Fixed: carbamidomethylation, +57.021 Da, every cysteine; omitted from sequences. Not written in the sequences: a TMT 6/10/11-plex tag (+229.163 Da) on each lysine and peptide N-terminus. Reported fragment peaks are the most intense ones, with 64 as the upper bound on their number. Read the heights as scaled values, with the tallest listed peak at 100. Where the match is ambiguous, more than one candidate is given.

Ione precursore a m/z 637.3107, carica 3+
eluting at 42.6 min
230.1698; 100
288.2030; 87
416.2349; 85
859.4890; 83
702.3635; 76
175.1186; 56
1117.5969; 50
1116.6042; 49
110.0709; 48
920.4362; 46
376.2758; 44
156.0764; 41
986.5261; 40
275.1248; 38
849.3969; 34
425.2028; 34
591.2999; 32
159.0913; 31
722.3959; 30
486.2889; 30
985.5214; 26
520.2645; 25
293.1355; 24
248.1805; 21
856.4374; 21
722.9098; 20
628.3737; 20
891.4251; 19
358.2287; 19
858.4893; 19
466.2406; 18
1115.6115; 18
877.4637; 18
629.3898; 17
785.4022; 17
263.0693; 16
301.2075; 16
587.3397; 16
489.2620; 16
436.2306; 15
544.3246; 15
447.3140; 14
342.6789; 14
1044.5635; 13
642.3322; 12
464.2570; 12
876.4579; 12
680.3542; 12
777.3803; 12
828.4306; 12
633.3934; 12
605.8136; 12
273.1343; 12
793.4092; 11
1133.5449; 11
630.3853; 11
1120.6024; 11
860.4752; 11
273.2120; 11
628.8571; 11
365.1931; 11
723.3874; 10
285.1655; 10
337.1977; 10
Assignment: QQTDM[+15.9949]AVNWAGGLHH
Confidence: high
Other candidates: n/a
Theoretical neutral mass: 1908.9104 Da | Precursor mass error: -0.1 ppm | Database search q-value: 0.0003 | Neutral mass: 1908.910 Da | Order not fixed by the main ion series: G11-L13
Peak annotations: intact tag at 230.1698, b(4) at 702.3635, imm. H at 110.0709, b(6) at 920.4362, y(1) at 156.0764, y(2)-18 at 275.1248, b(5) at 849.3969, y(6) at 591.2999, imm. W at 159.0913, b(2) at 486.2889, y(5) at 520.2645, y(2) at 293.1355, b(6)-64 at 856.4374, y(8) at 891.4251, b(1) at 358.2287, b(5)-64 at 785.4022, b(3) at 587.3397, y(7) at 777.3803, b(8) at 1133.5449, int(GGLH) at 365.1931

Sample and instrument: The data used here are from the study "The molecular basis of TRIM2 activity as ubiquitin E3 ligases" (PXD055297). The study covers Homo sapiens and Mus musculus. Recorded for this sample: method: TMT isobaric labelling, high pH reversed-phase fractionation, nanoLC-MS/MS DDA; fraction: fraction 10. Proteins were cut into peptides with trypsin. The method of fragmentation was HCD.